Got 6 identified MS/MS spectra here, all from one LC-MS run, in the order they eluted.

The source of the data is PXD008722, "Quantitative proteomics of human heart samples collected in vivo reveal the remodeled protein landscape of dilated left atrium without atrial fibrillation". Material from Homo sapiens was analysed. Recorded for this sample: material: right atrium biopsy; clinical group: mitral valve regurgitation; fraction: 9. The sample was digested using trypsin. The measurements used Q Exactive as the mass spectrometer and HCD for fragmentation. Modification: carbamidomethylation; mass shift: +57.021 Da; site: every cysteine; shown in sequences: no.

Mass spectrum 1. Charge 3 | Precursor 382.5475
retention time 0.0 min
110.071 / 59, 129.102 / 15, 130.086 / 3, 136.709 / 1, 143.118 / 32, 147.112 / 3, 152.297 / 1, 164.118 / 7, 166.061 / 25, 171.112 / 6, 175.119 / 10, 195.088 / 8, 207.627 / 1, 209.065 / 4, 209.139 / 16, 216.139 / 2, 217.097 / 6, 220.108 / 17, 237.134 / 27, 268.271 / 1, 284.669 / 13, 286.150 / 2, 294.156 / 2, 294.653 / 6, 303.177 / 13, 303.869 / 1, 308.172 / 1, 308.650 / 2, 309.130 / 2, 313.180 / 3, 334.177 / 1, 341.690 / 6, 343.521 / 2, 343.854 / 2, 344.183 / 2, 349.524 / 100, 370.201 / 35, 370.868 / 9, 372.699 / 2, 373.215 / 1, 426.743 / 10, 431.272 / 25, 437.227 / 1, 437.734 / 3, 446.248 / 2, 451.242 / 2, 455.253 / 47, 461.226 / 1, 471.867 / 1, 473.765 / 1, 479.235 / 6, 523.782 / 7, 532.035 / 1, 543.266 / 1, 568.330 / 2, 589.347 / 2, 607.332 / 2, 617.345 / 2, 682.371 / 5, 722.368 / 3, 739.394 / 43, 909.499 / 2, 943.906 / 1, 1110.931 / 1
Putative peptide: VHGIGGGHKQR [near certain, 99%]
Precursor error: -0.6 ppm
Cleavages seen: 10 of 10
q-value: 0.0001
Peaks accounted for:
m/z 175.12: y1+ +R
m/z 303.18: y2+ +Q
m/z 431.27: y3+ +K
m/z 216.14: y3++
m/z 568.33: y4+ +H
m/z 284.67: y4++
m/z 313.18: y5++ +G
m/z 682.37: y6+ +G
m/z 341.69: y6++
m/z 739.39: y7+ +G
m/z 370.20: y7++
m/z 426.74: y8++ +I
m/z 909.50: y9+ +G
m/z 455.25: y9++
m/z 523.78: y10++ +H
m/z 349.52: y10+++
m/z 237.13: b2+ +VH
m/z 294.16: b3+ +G
m/z 286.15: y2-NH3+
m/z 207.63: y3-NH3++
m/z 722.37: y7-NH3+
m/z 446.25: b5-H2O+
m/z 209.14: a2+
m/z 143.12: internal GI-CO
m/z 171.11: internal GI
m/z 195.09: internal HG
m/z 308.17: internal HGI
m/z 309.13: internal GGGH
m/z 451.24: internal GHKQ
m/z 110.07: imm(H)

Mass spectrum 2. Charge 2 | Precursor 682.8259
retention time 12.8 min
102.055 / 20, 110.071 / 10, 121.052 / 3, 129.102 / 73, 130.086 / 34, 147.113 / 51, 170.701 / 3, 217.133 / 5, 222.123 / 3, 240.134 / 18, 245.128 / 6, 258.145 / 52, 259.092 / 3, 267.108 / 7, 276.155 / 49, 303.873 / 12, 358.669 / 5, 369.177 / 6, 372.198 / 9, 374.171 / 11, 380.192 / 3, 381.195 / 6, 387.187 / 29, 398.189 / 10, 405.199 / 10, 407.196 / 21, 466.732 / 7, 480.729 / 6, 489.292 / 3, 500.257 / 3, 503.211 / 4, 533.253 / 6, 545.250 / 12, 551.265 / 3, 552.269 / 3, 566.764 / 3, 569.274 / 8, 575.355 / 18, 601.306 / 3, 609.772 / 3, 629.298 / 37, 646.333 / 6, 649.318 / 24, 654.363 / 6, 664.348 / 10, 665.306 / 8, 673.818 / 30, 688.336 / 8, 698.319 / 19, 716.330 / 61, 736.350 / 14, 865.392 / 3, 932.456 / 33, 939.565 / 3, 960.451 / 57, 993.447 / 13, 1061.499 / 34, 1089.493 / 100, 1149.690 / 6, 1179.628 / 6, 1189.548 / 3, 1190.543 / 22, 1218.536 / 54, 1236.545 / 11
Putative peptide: ASGRGAESPFEEK [near certain, 99%]
Precursor error: +0.3 ppm
Cleavages seen: 8 of 12
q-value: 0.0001
Peaks accounted for:
m/z 147.11: y1+ +K
m/z 276.16: y2+ +E
m/z 405.20: y3+ +E
m/z 552.27: y4+ +F
m/z 649.32: y5+ +P
m/z 736.35: y6+ +S
m/z 865.39: y7+ +E
m/z 993.45: y9+ +GA
m/z 372.20: b4+
m/z 500.26: b6+ +GA
m/z 629.30: b7+ +E
m/z 716.33: b8+ +S
m/z 358.67: b8++
m/z 407.20: b9++ +P
m/z 960.45: b10+ +F
m/z 480.73: b10++
m/z 1089.49: b11+ +E
m/z 545.25: b11++
m/z 1218.54: b12+ +E
m/z 609.77: b12++
m/z 129.10: y1-H2O+
m/z 130.09: y1-NH3+
m/z 258.15: y2-H2O+
m/z 387.19: y3-H2O+
m/z 566.76: y10-NH3++
m/z 1189.55: y11-NH3+
m/z 698.32: b8-H2O+
m/z 398.19: b9-H2O++
m/z 601.31: a7+
m/z 688.34: a8+
m/z 932.46: a10+
m/z 1061.50: a11+
m/z 1190.54: a12+
m/z 673.82: prec-H2O++
m/z 217.13: internal PF-CO
m/z 245.13: internal PF
m/z 259.09: internal EE
m/z 374.17: internal PFE
m/z 503.21: internal PFEE
m/z 102.06: imm(E)

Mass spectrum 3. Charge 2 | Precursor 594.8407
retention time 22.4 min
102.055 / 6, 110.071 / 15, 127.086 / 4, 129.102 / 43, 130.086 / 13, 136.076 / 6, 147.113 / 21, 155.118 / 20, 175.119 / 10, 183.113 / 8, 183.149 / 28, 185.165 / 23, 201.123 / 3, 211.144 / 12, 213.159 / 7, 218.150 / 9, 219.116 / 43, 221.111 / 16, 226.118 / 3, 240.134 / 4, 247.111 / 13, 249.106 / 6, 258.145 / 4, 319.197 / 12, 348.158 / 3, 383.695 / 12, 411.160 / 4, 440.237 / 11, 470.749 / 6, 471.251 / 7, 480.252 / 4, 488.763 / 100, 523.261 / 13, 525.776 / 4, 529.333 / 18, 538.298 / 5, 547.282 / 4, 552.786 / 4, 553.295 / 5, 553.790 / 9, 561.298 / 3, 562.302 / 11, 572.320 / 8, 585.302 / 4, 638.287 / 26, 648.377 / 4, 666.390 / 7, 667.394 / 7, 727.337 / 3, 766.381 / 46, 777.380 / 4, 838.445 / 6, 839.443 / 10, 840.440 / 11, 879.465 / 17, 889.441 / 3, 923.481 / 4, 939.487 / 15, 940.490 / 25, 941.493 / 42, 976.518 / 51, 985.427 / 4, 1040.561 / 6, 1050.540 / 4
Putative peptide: LVPLKDANYR [near certain, 99%]
Precursor error: +0.5 ppm
Cleavages seen: 7 of 9
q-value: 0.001
Peaks accounted for:
m/z 175.12: y1+ +R
m/z 523.26: y4+ +ANY
m/z 638.29: y5+ +D
m/z 766.38: y6+ +K
m/z 383.70: y6++
m/z 879.47: y7+ +L
m/z 440.24: y7++
m/z 976.52: y8+ +P
m/z 488.76: y8++
m/z 538.30: y9++ +V
m/z 213.16: b2+ +LV
m/z 480.25: y8-NH3++
m/z 185.17: a2+
m/z 136.08: imm(Y)

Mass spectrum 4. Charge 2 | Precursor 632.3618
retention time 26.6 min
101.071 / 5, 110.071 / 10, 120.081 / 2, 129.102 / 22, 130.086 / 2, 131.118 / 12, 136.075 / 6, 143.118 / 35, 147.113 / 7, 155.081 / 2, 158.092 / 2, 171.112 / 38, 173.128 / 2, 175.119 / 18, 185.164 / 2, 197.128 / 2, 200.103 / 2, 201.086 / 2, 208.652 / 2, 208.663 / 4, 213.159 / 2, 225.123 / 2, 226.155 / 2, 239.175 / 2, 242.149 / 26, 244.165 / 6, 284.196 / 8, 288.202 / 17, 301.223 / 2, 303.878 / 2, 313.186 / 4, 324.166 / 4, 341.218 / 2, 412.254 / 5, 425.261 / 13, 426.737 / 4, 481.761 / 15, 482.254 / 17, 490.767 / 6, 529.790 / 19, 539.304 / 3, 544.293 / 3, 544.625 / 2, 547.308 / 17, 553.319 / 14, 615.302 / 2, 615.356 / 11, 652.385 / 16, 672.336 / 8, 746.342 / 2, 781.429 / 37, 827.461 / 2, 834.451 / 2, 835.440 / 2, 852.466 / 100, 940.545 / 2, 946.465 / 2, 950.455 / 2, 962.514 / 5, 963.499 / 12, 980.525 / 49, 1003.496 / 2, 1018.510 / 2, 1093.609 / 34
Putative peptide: AVLQAEVQHLR [near certain, 99%]
Precursor error: -0.4 ppm
Cleavages seen: 9 of 10
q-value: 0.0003
Peaks accounted for:
m/z 175.12: y1+ +R
m/z 288.20: y2+ +L
m/z 425.26: y3+ +H
m/z 553.32: y4+ +Q
m/z 652.39: y5+ +V
m/z 781.43: y6+ +E
m/z 852.47: y7+ +A
m/z 426.74: y7++
m/z 980.53: y8+ +Q
m/z 490.77: y8++
m/z 1093.61: y9+ +L
m/z 547.31: y9++
m/z 171.11: b2+ +AV
m/z 284.20: b3+ +L
m/z 412.25: b4+ +Q
m/z 158.09: y1-NH3+
m/z 834.45: y7-H2O+
m/z 835.44: y7-NH3+
m/z 962.51: y8-H2O+
m/z 963.50: y8-NH3+
m/z 481.76: y8-H2O++
m/z 482.25: y8-NH3++
m/z 143.12: a2+
m/z 185.16: internal VL-CO
m/z 200.10: internal QA
m/z 201.09: internal AE
m/z 213.16: internal VL
m/z 242.15: internal LQ
m/z 313.19: internal LQA
m/z 341.22: internal VLQ
m/z 101.07: imm(Q)
m/z 110.07: imm(H)

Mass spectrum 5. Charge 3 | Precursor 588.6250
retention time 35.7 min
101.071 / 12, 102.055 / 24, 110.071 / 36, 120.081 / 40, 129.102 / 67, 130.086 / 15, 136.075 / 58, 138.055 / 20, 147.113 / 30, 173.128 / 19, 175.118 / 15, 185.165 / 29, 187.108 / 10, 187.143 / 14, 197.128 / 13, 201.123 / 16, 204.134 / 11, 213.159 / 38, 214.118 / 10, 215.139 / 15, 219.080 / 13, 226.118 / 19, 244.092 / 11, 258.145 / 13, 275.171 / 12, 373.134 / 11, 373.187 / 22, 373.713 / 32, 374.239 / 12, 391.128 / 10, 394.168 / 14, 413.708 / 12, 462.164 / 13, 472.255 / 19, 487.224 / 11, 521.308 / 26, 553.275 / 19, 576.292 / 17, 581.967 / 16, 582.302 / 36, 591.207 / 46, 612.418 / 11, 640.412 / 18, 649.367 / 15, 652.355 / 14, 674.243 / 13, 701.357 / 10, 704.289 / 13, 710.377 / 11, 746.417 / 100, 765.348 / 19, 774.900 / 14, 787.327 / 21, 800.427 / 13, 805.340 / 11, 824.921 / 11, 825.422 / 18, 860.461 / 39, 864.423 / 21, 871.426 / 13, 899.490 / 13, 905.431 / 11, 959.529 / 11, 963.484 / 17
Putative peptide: AM[Oxidation]DQEITVNPQFVQK [near certain, 99%]
Precursor error: -1.6 ppm
Cleavages seen: 12 of 14
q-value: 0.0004
Peaks accounted for:
m/z 147.11: y1+ +K
m/z 275.17: y2+ +Q
m/z 374.24: y3+ +V
m/z 521.31: y4+ +F
m/z 649.37: y5+ +Q
m/z 746.42: y6+ +P
m/z 373.71: y6++
m/z 860.46: y7+ +N
m/z 959.53: y8+ +V
m/z 219.08: b2+ +AM[Oxidation]
m/z 462.16: b4+ +DQ
m/z 591.21: b5+ +E
m/z 704.29: b6+ +I
m/z 805.34: b7+ +T
m/z 129.10: y1-H2O+
m/z 130.09: y1-NH3+
m/z 258.15: y2-NH3+
m/z 787.33: b7-H2O+
m/z 373.13: internal DQE
m/z 373.19: internal PQF
m/z 391.13: internal M[Oxidation]DQ
m/z 472.26: internal PQFV
m/z 101.07: imm(Q)
m/z 102.06: imm(E)
m/z 120.08: imm(F)

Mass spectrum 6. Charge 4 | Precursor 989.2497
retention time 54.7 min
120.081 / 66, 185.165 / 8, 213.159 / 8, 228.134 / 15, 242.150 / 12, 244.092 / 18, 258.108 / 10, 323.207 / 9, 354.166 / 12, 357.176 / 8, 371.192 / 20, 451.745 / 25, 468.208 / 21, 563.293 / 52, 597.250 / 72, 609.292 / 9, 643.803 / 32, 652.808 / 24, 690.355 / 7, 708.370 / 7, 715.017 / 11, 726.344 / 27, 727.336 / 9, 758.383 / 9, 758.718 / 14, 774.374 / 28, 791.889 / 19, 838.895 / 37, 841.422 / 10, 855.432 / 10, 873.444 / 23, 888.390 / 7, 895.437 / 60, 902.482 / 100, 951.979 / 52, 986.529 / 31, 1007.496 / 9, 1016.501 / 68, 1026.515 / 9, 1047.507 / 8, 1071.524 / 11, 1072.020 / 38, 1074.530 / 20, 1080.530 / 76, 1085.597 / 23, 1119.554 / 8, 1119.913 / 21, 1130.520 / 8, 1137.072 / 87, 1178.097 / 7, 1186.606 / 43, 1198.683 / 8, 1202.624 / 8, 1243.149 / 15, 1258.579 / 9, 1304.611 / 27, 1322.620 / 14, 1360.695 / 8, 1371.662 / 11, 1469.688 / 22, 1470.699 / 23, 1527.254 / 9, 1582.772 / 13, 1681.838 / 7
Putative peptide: [Gln->pyro-Glu]-QELNEPPKQSTSFLVLQEILESEEKGDPNKPSGFR [near certain, 99%]
Precursor error: +0.1 ppm
Cleavages seen: 18 of 34
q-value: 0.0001
Peaks accounted for:
m/z 563.29: y5+
m/z 902.48: y8+ +PNK
m/z 451.75: y8++
m/z 1074.53: y10+ +GD
m/z 1202.62: y11+ +K
m/z 774.37: y14++ +SEE
m/z 838.90: y15++ +E
m/z 895.44: y16++ +L
m/z 951.98: y17++ +I
m/z 1016.50: y18++ +E
m/z 1080.53: y19++ +Q
m/z 1137.07: y20++ +L
m/z 758.38: y20+++
m/z 1186.61: y21++ +V
m/z 1243.15: y22++ +L
m/z 1119.91: y30+++
m/z 354.17: b3+ +[Gln->pyro-Glu]-QEL
m/z 468.21: b4+ +N
m/z 597.25: b5+ +E
m/z 1047.51: b9+
m/z 1322.62: b12+ +STS
m/z 1469.69: b13+ +F
m/z 1582.77: b14+ +L
m/z 791.89: b14++
m/z 1681.84: b15+ +V
m/z 841.42: b15++
m/z 1026.52: b18++ +LQE
m/z 1007.50: y18-H2O++
m/z 1071.52: y19-H2O++
m/z 1072.02: y19-NH3++
m/z 1178.10: y21-NH3++
m/z 609.29: b11-H2O++
m/z 1304.61: b12-H2O+
m/z 652.81: b12-H2O++
m/z 726.34: b13-H2O++
m/z 185.17: internal LV-CO
m/z 213.16: internal LV
m/z 228.13: internal LN
m/z 242.15: internal LQ
m/z 244.09: internal NE
m/z 258.11: internal QE
m/z 323.21: internal PPK
m/z 357.18: internal ELN
m/z 371.19: internal LQE
m/z 120.08: imm(F)
m/z 758.72: y20+++ 13C
m/z 1470.70: b13+ 13C